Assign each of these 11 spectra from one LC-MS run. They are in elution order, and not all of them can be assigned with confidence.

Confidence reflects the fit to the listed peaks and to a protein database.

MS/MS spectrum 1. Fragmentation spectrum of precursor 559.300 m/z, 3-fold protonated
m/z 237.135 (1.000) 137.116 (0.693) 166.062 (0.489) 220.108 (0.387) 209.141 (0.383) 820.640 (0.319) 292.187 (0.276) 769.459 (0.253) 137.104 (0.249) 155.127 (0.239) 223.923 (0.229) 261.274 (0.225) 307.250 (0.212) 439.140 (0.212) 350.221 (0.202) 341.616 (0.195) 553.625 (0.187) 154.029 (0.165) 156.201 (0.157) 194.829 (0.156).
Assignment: VHLDK(+8.01)AQQNNVEHK(+8.01)
Certainty: more likely than not
What each peak is:
137.116 → y1-H2O
155.127 → y1
209.141 → a2
237.135 → b2
292.187 → y2
350.221 → b3
553.625 → p-NH3+++

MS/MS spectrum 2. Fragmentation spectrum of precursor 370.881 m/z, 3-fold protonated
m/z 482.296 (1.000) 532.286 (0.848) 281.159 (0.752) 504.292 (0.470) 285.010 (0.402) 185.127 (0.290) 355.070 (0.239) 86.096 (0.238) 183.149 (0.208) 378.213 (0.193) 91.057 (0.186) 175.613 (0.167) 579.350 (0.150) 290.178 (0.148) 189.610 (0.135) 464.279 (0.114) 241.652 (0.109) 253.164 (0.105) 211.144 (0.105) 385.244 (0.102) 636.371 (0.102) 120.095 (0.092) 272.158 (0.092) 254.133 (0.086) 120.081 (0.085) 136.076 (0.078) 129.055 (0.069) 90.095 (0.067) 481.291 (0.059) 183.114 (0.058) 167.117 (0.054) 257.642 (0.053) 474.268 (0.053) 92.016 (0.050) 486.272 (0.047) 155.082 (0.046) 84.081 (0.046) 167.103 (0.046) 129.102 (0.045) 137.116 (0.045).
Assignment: R(+10.01)GGPPGPPISR(+10.01)
Certainty: almost certain
What each peak is:
86.096 → L/I immonium
155.082 → GP internal
167.117 → y1-H2O
183.149 → PI-CO internal
185.127 → y1
189.610 → b4++
211.144 → PI internal
241.652 → y4++
253.164 → a3
257.642 → b6-H2O++
272.158 → y2
281.159 → b3
290.178 → y5++
378.213 → b4
385.244 → y3
482.296 → y4
504.292 → a6
532.286 → b6
579.350 → y5
636.371 → y6

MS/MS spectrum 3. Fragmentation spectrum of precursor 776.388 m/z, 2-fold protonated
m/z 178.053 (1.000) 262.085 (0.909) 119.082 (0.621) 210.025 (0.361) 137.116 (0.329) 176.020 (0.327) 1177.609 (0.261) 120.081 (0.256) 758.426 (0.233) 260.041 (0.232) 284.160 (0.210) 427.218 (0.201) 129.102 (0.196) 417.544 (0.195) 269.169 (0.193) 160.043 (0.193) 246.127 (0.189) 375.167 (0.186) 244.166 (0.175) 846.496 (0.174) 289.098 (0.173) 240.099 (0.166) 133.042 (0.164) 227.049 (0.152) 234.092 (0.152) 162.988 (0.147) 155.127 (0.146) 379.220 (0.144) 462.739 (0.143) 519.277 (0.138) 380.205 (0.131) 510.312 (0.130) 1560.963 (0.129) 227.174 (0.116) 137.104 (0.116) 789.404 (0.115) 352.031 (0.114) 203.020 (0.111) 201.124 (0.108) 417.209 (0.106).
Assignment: TC(+57.02)LSEDAK(+8.01)EIQNK(+8.01)
Certainty: almost certain
What each peak is:
133.042 → C(cam) immonium
137.116 → y1-H2O
155.127 → y1
234.092 → a2
262.085 → b2
269.169 → y2
375.167 → b3
379.220 → y3-H2O
380.205 → y3-NH3
510.312 → y4
758.426 → y6-NH3
846.496 → y7
1177.609 → y10

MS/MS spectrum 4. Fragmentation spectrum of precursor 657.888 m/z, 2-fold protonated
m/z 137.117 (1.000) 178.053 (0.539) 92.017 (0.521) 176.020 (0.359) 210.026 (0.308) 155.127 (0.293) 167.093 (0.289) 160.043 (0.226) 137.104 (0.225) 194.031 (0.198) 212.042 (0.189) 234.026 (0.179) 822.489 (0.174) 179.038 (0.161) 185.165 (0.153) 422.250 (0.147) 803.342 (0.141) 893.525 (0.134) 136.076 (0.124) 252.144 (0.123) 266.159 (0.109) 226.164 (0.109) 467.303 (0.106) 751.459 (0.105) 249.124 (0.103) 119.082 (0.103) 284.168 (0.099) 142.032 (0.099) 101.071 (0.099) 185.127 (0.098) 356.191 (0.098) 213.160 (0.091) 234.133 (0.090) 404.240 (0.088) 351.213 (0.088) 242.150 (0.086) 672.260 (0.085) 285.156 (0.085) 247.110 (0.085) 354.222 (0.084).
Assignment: VDK(+8.01)AAAAAAALQAK(+8.01)
Certainty: almost certain
What each peak is:
101.071 → Q immonium
137.117 → y1-H2O
155.127 → y1
226.164 → y2
351.213 → b3
354.222 → y3
404.240 → b4-H2O
422.250 → b4
467.303 → y4
751.459 → y8
822.489 → y9
893.525 → y10

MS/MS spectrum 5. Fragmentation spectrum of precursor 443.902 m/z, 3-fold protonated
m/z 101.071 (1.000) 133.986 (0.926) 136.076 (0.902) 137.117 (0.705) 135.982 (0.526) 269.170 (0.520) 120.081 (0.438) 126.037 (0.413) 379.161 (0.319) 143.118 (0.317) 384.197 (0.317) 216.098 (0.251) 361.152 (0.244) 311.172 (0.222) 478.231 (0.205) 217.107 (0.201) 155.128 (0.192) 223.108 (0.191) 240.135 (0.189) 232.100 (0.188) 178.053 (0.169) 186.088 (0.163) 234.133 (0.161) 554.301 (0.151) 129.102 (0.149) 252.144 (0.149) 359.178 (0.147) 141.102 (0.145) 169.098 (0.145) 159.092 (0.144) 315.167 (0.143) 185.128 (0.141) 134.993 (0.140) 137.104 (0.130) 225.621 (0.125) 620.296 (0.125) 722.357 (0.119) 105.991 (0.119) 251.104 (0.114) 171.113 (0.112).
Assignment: YSQVLANGLDNK(+8.01)
Certainty: almost certain
What each peak is:
101.071 → Q immonium
136.076 → Y immonium
137.117 → y1-H2O
155.128 → y1
223.108 → a2
251.104 → b2
252.144 → y2-NH3
269.170 → y2
315.167 → SQV internal
361.152 → b3-H2O
379.161 → b3
384.197 → y3
478.231 → b4
554.301 → y5
722.357 → y7-NH3

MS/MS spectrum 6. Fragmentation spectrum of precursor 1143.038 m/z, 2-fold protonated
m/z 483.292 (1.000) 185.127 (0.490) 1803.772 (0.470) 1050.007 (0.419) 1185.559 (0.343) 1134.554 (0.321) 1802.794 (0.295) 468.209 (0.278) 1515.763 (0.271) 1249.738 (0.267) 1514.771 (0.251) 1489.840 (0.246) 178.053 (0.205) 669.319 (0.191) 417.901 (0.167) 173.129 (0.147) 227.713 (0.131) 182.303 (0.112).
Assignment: ADR(+10.01)DESSPYAAMLAAQDVAQR(+10.01)
Certainty: highly likely
What each peak is:
185.127 → y1
468.209 → b4
483.292 → y4
1050.007 → y19++
1514.771 → y14
1515.763 → y14 13C
1802.794 → b17

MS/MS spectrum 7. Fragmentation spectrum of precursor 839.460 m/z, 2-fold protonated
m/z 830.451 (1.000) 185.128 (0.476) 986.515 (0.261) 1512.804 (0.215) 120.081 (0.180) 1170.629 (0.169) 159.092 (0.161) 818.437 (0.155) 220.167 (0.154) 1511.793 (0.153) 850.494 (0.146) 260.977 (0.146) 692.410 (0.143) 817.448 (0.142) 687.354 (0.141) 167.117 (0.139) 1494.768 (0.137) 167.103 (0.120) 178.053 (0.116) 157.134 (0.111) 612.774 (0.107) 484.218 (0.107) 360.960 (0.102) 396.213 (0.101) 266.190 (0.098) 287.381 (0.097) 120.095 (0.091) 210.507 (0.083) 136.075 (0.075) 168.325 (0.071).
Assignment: R(+10.01)VNQAIWLLC(+57.02)TGAR(+10.01)
Certainty: more likely than not
What each peak is:
159.092 → W immonium
167.117 → y1-H2O
185.128 → y1
266.190 → b2
687.354 → y6
692.410 → b6
830.451 → p-H2O++
986.515 → y8
1170.629 → y10
1494.768 → y13-NH3
1511.793 → y13
1512.804 → y13 13C

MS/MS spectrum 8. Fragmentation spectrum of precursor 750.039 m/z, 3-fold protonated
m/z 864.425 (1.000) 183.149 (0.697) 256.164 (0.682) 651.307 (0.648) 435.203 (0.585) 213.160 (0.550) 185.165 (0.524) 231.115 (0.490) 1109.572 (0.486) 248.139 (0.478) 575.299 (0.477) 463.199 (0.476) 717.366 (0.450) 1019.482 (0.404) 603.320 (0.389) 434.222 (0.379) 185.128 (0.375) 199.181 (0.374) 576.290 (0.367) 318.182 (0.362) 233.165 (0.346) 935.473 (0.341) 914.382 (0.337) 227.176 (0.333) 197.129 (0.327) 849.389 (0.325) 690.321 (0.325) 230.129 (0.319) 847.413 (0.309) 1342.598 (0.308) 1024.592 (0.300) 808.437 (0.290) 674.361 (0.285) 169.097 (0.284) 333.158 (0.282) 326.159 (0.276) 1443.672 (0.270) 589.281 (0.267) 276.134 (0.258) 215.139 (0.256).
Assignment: QFGFIVLTTSAGIM(+15.99)DHEEAR(+10.01)
Certainty: highly likely
What each peak is:
185.128 → y1
248.139 → a2
256.164 → y2
276.134 → b2
318.182 → GFI internal
326.159 → y5++
333.158 → b3
463.199 → b4-NH3
575.299 → b5-H2O
576.290 → b5-NH3
651.307 → y5
674.361 → b6-H2O
1019.482 → y9-CH4SO
1342.598 → y12

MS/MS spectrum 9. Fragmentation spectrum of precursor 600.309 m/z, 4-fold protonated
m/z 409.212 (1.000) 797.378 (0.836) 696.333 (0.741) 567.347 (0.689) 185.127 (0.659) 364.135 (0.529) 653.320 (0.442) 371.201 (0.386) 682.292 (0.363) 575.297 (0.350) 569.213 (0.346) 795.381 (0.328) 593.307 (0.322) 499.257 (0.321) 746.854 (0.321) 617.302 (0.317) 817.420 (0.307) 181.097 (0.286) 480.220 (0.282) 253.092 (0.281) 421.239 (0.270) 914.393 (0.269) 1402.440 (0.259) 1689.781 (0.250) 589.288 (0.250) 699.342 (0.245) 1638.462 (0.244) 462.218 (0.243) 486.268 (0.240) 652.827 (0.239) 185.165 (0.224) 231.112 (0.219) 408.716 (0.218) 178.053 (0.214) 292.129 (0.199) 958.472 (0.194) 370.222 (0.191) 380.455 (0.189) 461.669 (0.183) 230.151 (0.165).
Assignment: QFGFIVLTTSAGIMDHEEAR(+10.01)R(+10.01)
Certainty: highly likely
What each peak is:
185.127 → y1
253.092 → DH internal
409.212 → y6++
462.218 → b4-H2O
480.220 → b4
575.297 → b5-H2O
593.307 → b5
617.302 → y10++
652.827 → y11++
696.333 → y12++
746.854 → y13++
797.378 → y14++
817.420 → y6
1689.781 → y15-NH3

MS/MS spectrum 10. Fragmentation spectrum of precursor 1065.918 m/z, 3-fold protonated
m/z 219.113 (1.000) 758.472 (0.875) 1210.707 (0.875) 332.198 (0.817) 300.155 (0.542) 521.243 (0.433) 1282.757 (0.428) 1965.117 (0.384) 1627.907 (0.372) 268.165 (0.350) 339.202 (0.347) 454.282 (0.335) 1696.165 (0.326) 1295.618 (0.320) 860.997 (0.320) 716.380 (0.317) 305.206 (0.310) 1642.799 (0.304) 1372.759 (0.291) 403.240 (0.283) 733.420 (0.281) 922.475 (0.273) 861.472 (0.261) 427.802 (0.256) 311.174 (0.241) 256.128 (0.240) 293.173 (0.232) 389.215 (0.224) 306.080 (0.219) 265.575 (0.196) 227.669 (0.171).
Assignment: AFLADPSAFVAAAPVAAATTAAPAAAAAPAK(+8.01)VEAK(+8.01)
Certainty: about even
What each peak is:
219.113 → b2
256.128 → PSA internal
268.165 → APV internal
300.155 → LAD internal
305.206 → PAK(+8.01) internal
311.174 → AAAP internal
332.198 → b3
339.202 → AAPV internal
403.240 → b4
454.282 → y4
758.472 → y7
1210.707 → y13

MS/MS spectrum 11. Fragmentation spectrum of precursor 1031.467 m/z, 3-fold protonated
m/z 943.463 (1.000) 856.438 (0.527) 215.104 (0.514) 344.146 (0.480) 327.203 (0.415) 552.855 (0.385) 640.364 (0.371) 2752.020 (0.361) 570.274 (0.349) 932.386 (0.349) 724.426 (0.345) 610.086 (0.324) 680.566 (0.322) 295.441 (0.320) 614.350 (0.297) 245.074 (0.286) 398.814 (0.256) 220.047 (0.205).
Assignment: VDEFPLC(+57.02)GHMVSDEYEQLSSEALEAAR(+10.01)
Certainty: about even
What each peak is:
215.104 → b2
327.203 → y3
344.146 → b3
640.364 → y6
856.438 → y8
943.463 → y9

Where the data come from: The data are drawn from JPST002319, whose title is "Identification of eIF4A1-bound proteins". This one is from Homo sapiens. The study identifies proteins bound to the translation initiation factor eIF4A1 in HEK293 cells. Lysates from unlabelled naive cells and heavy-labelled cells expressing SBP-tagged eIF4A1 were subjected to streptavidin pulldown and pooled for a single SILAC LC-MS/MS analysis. The sample: strain: HEK293; material: cells; extract: streptavidin pulldown; silac mix: light naive cells vs heavy SBP-tagged eIF4A1-expressing cells. Proteolysis: trypsin. Source instrument: Q Exactive.